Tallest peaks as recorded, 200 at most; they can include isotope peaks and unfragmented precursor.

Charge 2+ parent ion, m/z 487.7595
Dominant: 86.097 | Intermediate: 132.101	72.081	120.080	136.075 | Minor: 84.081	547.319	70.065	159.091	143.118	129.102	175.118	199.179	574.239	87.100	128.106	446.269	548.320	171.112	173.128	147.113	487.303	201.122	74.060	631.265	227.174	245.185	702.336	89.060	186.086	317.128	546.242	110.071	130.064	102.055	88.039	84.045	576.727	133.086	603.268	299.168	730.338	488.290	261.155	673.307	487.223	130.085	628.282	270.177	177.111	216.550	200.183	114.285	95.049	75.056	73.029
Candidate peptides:
1. WAC[+57.0215]GVVGIL: 90%
Formula: C45H71N11O11S
Calculated mass: 973.5055 Da
Explained intensity: 59%
Source protein: Superoxide dismutase [Cu-Zn] (100113681, A0A7M7IU96)
Location: 168-176
Species: Nasonia vitripennis
Residues the ladder does not order: W1-V5
Identified fragments: 132.101 (y1); 245.185 (y2); 574.239 (b5); 673.307 (b6); 730.338 (b7); 227.174 (y2-H2O); 702.336 (a7); 143.118 (int. GI-CO); 171.112 (int. GI); 317.128 (int. C[+57.0215]GV); 72.081 (imm V); 86.097 (imm L/I); 159.091 (imm W); 87.100 (imm L/I+i)

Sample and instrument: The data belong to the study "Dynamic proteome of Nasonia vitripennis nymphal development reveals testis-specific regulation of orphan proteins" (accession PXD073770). The analysed material came from Nasonia vitripennis. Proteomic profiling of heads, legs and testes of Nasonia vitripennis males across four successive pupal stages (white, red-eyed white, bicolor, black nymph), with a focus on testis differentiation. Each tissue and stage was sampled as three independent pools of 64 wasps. The peptides come from proteins digested with trypsin. Analysis was carried out on Q Exactive HF.